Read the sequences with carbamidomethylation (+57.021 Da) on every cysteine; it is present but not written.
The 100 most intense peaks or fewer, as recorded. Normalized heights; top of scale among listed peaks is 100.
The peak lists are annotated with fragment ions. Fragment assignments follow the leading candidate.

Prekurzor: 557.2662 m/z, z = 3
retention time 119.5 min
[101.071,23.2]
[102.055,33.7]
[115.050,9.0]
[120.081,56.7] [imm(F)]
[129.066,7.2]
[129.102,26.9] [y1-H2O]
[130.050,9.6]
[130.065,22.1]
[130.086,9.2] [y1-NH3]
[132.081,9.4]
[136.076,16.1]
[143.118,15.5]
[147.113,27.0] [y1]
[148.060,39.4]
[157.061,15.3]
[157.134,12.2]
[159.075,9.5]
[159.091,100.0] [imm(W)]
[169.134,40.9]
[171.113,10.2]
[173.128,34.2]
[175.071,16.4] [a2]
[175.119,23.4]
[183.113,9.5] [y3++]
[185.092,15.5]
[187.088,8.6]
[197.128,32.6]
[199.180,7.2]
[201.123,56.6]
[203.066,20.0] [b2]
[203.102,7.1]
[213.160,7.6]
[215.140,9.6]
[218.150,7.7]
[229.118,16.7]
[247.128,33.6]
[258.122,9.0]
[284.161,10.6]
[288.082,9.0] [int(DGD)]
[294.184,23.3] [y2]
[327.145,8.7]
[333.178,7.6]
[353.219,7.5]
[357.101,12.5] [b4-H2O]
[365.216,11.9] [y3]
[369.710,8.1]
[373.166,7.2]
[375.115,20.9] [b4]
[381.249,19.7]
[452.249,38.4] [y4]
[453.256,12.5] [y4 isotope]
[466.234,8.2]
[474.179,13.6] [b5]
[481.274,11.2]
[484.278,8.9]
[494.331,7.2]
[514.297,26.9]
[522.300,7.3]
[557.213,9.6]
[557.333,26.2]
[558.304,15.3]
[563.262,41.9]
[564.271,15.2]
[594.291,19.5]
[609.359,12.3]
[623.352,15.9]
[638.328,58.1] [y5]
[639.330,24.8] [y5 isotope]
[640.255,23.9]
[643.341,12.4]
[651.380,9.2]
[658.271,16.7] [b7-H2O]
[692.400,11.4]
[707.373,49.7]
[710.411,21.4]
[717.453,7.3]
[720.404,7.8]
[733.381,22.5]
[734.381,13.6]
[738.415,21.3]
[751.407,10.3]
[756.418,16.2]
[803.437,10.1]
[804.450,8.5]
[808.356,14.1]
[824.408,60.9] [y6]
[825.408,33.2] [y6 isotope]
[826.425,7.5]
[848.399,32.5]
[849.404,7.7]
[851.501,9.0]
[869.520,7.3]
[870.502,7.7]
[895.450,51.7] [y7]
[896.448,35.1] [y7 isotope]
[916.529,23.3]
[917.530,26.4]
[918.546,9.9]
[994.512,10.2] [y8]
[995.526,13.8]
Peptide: SDGDVTTVAWWSAFK
Conf.: near certain, 99%
Other contenders: n/a
Chemical formula: C77H108N18O24
Theoretical neutral mass: 1668.7784 Da
Cleavages seen: 11 of 14

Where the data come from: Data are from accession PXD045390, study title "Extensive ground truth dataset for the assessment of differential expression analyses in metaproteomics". Digestion of the proteins employed trypsin. Data were collected with HCD fragmentation on Orbitrap Exploris 480.